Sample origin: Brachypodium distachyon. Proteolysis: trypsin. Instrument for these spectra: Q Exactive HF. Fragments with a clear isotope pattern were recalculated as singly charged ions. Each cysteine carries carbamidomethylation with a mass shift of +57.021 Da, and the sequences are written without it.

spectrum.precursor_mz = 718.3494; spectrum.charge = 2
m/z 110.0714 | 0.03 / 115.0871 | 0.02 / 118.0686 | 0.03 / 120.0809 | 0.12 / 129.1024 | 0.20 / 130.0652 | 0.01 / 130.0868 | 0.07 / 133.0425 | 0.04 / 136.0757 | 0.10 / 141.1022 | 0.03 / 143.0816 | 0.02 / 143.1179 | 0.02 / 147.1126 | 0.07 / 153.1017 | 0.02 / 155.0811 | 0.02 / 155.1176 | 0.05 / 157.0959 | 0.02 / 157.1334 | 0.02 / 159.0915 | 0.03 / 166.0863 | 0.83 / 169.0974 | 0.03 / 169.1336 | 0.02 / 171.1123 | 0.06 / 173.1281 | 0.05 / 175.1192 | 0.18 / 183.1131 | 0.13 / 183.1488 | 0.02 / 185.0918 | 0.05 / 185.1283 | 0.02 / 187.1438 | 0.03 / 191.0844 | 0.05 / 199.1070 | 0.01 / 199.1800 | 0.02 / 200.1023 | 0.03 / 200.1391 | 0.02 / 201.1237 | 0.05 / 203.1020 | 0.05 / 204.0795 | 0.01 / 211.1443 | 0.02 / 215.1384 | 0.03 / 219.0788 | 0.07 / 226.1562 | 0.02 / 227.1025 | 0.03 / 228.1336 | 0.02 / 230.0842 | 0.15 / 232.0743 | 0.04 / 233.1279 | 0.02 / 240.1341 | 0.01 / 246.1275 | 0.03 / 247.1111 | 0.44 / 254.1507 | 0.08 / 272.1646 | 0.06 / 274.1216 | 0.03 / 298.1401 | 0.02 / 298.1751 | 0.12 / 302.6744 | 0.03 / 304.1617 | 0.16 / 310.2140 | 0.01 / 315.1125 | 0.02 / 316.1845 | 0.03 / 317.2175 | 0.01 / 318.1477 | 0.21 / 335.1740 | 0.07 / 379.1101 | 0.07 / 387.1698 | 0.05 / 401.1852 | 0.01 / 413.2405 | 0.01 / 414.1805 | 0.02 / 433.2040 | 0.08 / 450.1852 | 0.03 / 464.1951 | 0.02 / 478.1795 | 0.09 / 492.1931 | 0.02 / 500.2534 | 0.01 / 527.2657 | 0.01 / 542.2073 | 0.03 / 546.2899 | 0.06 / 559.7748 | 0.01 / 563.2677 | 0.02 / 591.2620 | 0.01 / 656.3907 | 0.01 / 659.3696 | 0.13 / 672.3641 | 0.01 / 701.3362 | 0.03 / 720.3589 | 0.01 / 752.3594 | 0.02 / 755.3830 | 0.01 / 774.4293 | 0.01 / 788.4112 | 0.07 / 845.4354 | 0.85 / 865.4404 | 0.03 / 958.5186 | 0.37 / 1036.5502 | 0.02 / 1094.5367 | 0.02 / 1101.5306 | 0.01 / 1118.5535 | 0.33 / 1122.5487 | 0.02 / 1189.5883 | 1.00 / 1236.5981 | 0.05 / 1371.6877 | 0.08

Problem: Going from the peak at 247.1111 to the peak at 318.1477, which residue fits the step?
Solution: The separation is 71.0366, consistent with alanine (A) at residue mass 71.0371.

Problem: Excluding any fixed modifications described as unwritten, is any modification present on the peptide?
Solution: Yes, report oxidation on M2.

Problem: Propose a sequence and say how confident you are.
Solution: VM(ox)ACIGELLEER
Confidence: firm, 99%

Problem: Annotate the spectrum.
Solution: 175.1192 is y1+; 304.1617 is y2+; 433.2040 is y3+; 546.2899 is y4+; 659.3696 is y5+; 788.4112 is y6+; 845.4354 is y7+; 958.5186 is y8+; 1118.5535 is y9+; 559.7748 is y9++; 1189.5883 is y10+; 247.1111 is b2+; 318.1477 is b3+; 478.1795 is b4+; 591.2620 is b5+; 1101.5306 is y9-NH3+; 183.1131 is b2-CH4SO+; 254.1507 is b3-CH4SO+; 414.1805 is b4-CH4SO+; 527.2657 is b5-CH4SO+; 450.1852 is a4+; 563.2677 is a5+; 143.1179 is int. IG-CO; 171.1123 is int. IG; 191.0844 is int. M(ox)A-CO; 204.0795 is int. AC-CO; 219.0788 is int. M(ox)A; 232.0743 is int. AC; 246.1275 is int. CI-CO; 274.1216 is int. CI; 379.1101 is int. M(ox)AC; 413.2405 is int. IGEL; 492.1931 is int. M(ox)ACI; 133.0425 is imm(C(cam))